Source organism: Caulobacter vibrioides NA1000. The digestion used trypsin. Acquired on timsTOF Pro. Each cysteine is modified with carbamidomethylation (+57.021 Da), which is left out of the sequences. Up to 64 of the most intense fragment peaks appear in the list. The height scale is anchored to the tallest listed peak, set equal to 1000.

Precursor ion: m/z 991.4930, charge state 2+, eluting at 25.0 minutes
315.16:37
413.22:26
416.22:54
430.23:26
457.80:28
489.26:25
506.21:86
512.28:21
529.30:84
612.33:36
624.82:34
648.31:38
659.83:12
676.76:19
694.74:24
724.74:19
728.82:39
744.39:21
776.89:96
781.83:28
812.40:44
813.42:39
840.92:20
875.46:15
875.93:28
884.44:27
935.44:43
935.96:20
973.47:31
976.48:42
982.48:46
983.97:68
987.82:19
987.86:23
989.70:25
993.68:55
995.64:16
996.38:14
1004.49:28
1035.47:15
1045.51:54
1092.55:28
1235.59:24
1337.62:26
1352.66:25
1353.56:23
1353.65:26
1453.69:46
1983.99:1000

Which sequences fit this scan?
ITSGAVTGGFSEQKLESDR, probability 0.99

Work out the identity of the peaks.
776.89 is y14++ | 506.21 is y4 | 529.30 is b6 | 982.48 is prec-H2O++ | 1453.69 is y13 | 812.40 is y15++ | 648.31 is y11++ | 612.33 is b7-H2O | 1004.49 is y8 | 875.93 is y17-NH3++ | 884.44 is y17++ | 430.23 is b5 | 1352.66 is y12 | 1235.59 is b13 | 744.39 is b9 | 840.92 is y16++ | 875.46 is y7

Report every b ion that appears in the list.
b5, b6, b9 and b13.

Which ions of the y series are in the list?
y4, y7, y8, y11, y12, y13, y14, y15, y16 and y17.

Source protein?
DUF4136 domain-containing protein (CCNA_00124, A0A0H3C597), residues 31 to 49.